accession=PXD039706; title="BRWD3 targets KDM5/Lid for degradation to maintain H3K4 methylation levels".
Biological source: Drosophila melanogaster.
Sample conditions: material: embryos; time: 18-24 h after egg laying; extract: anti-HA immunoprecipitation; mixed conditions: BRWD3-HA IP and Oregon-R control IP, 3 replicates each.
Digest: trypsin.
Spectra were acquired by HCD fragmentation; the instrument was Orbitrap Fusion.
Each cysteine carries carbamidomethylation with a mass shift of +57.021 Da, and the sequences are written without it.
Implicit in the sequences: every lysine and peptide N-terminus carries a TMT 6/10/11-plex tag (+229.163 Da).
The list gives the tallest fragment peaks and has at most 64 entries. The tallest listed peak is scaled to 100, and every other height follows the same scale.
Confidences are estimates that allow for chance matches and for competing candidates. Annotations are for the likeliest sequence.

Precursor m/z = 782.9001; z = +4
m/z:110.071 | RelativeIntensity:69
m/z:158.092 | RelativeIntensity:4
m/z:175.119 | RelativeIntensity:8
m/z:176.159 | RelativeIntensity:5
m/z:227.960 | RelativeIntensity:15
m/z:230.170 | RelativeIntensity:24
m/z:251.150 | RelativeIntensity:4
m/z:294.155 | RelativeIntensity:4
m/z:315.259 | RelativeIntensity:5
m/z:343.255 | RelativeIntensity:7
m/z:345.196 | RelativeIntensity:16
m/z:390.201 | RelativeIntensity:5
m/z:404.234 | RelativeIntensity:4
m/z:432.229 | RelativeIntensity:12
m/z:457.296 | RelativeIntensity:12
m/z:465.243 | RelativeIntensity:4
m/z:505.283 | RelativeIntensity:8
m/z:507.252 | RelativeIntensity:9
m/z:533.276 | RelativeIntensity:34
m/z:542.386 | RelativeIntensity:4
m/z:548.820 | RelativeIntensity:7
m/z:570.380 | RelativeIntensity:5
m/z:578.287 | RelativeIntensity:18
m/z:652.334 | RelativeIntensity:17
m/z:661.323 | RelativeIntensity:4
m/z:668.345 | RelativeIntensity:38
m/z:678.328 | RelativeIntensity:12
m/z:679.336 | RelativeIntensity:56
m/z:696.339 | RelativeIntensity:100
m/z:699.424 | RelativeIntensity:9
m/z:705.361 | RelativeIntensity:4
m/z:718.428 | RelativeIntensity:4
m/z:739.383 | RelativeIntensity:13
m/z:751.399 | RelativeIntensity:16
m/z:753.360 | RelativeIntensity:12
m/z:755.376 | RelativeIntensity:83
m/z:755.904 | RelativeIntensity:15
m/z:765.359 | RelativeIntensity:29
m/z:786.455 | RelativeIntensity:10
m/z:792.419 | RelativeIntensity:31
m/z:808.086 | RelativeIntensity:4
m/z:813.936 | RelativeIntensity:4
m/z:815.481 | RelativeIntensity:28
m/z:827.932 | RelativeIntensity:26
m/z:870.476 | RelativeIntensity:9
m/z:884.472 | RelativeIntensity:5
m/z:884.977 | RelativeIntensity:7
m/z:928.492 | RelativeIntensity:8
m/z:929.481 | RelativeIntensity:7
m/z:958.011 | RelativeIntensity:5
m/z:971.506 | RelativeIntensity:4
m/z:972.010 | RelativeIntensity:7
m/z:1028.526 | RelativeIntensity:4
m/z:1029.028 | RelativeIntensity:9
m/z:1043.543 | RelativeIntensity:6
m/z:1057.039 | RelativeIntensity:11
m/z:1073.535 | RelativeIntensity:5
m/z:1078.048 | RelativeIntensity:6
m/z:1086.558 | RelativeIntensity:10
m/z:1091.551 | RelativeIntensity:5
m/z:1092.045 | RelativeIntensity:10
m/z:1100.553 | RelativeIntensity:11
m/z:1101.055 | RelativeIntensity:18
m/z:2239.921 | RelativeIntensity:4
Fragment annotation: 175.119 is y1 +R, 507.252 is y5, 578.287 is y6 +A, 679.336 is y7 +T, 792.419 is y8 +L, 929.481 is y9 +H, 465.243 is y9++, 1073.535 is y11 +GS, 678.328 is y21+++, 343.255 is b1 +L, 457.296 is b2 +N, 570.380 is b3 +I, 699.424 is b4 +E, 786.455 is b5 +S, 548.820 is b8++ +PGR, 755.904 is b12++, 827.932 is b14++ +SG, 884.472 is b15++ +I, 971.506 is b17++ +SS, 1028.526 is b18++ +N, 1057.039 is b19++ +G, 1100.553 is b20++ +S, 158.092 is y1-NH3, 661.323 is y7-H2O, 1091.551 is b20-H2O++, 1092.045 is b20-NH3++, 315.259 is a1, 542.386 is a3, 110.071 is imm(H), 230.170 is tag ion, 884.977 is b15++ isotope, 972.010 is b17++ isotope, 1029.028 is b18++ isotope, 1101.055 is b20++ isotope
Assignment: LNIESPGRPTTDSGISSNGSHLTASASSR
Chance of being right: 99%
PTMs: only the fixed ones; Molecular formula: C125[13C]4H215N40[15N]O49; Mass error: +0.5 ppm; Matched intensity: 47%; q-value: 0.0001; Measured neutral mass: 3127.571 Da; Residues the ladder does not order: P6-R8, P9-D12, S13-G14, S25-S28